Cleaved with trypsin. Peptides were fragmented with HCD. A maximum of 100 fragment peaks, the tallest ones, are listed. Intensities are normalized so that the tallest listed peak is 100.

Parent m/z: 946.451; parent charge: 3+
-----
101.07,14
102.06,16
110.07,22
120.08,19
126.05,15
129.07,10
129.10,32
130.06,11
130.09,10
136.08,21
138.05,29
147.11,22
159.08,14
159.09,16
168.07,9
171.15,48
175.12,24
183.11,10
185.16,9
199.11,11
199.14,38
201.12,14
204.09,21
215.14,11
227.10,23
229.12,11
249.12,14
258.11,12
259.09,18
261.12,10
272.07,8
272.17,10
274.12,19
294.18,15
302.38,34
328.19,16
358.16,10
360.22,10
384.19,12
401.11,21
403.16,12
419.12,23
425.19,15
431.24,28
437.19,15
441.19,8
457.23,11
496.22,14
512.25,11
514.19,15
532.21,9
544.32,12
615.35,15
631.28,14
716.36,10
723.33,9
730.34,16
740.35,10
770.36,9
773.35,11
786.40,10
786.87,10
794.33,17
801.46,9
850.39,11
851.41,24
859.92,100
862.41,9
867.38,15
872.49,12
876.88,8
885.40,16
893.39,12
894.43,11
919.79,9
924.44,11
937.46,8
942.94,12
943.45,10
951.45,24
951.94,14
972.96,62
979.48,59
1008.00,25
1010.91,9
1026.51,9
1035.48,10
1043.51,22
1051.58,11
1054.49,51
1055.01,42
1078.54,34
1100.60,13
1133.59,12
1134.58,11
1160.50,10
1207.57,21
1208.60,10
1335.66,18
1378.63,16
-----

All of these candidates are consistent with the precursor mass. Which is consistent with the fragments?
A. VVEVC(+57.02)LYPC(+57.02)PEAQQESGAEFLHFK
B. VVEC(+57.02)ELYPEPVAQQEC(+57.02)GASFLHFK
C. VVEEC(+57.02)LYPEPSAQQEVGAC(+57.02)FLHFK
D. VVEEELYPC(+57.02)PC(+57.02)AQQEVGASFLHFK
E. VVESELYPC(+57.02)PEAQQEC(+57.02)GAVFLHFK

Option: C; peptide: VVEEC(+57.02)LYPEPSAQQEVGAC(+57.02)FLHFK.

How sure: very strong
Annotation: 147.11 (y1), 294.18 (y2), 431.24 (y3), 544.32 (y4), 851.41 (y6), 979.48 (y8), 1078.54 (y9), 1207.57 (y10), 1335.66 (y11), 859.92 (y15^2), 924.44 (y16^2), 972.96 (y17^2), 1054.49 (y18^2), 199.14 (b2), 328.19 (b3), 457.23 (b4), 730.34 (b6), 893.39 (b7), 129.10 (y1-H2O), 130.09 (y1-NH3), 171.15 (a2), 358.16 (internal-VEE), 384.19 (internal-PSAQ), 401.11 (internal-EEC(+57.02)-H2O), 403.16 (internal-EC(+57.02)L), 419.12 (internal-EEC(+57.02)), 437.19 (internal-C(+57.02)LY), 512.25 (internal-PSAQQ), 532.21 (internal-EEC(+57.02)L), 101.07 (imm(Q)), 102.06 (imm(E)), 110.07 (imm(H)), 120.08 (imm(F)), 136.08 (imm(Y)), 1055.01 (y18^2 M+1)